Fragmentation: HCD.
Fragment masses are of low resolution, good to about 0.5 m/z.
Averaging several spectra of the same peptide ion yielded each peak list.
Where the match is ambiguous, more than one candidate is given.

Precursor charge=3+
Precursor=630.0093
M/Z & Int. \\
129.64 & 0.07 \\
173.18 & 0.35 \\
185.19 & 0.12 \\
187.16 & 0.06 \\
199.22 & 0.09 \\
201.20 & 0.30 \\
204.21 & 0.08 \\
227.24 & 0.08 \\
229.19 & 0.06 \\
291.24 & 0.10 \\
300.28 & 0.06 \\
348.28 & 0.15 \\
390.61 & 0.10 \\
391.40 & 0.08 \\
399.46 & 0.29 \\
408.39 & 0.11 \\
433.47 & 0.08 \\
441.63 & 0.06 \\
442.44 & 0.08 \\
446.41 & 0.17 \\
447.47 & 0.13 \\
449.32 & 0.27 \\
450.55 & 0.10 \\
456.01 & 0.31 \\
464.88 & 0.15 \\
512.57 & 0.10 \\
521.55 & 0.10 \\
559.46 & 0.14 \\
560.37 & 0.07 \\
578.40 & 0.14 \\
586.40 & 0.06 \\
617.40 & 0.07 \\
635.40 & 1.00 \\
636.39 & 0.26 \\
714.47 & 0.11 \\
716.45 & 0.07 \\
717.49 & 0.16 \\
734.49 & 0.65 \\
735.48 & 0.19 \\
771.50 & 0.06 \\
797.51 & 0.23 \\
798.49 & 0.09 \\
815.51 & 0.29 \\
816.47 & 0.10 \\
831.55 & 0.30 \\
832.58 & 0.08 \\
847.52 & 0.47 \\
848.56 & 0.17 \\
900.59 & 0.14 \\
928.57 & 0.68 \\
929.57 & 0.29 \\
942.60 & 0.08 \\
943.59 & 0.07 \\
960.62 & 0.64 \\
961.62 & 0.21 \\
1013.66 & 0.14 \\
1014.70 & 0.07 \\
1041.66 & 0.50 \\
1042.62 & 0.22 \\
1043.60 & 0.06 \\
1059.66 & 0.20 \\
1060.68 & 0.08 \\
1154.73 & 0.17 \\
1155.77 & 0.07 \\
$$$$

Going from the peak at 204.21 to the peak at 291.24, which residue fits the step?
The peaks are 87.03 apart, matching serine (S) with residue mass 87.03.

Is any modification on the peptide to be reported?
No, none to report.

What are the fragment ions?
173.18  a(2)+
187.16  y(2)-NH3+
201.20  b(2)+
204.21  y(2)+
291.24  y(3)+
348.28  y(4)+
408.39  b(7)++
449.32  y(5)+
464.88  b(8)++
512.57  b(9)-H2O++
521.55  b(9)++
578.40  y(6)+
586.40  b(5)+
617.40  y(7)-H2O+
635.40  y(7)+
636.39  y(7)+ M+1
714.47  b(6)+
716.45  y(8)-H2O+
717.49  y(8)-NH3+
734.49  y(8)+
735.48  y(8)+ M+1
797.51  b(7)-H2O+
815.51  b(7)+
816.47  b(7)+ M+1
847.52  y(9)+
848.56  y(9)+ M+1
900.59  a(8)+
928.57  b(8)+
929.57  b(8)+ M+1
942.60  y(10)-H2O+
960.62  y(10)+
961.62  y(10)+ M+1
1041.66  b(9)+
1042.62  b(9)+ M+1
1154.73  b(10)+
1155.77  b(10)+ M+1

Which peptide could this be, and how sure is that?
SLRDNQTLILVGETGSGK
How sure: 99%

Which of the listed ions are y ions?
y2, y3, y4, y5, y6, y7, y8, y9 and y10.